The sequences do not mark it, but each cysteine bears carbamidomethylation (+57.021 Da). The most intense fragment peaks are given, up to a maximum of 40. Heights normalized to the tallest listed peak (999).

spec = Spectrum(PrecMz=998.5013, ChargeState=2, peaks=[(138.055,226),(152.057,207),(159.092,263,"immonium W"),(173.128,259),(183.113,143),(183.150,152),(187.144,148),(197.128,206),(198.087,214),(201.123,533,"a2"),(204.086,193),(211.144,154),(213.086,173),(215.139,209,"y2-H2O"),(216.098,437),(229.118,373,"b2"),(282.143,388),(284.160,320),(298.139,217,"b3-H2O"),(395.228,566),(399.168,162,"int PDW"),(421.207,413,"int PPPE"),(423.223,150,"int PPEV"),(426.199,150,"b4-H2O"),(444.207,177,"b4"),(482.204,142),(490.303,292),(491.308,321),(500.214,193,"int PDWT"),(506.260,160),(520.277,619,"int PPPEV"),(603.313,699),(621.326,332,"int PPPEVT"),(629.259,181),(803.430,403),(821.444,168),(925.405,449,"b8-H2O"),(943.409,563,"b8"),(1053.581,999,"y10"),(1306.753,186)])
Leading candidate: EVSQPDWTPPPEVTLSLT (confidence 60%)
Measured neutral mass: 1994.988 Da

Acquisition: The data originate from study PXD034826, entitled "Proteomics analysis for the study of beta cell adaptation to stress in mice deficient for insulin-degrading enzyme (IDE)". Source species: Mus musculus. Sample details: strain: NOD; material: pancreatic islets. The protease here was trypsin. Mass spectrometer used: timsTOF. Fragment peaks have been charge-reduced to 1+ wherever their charge could be determined.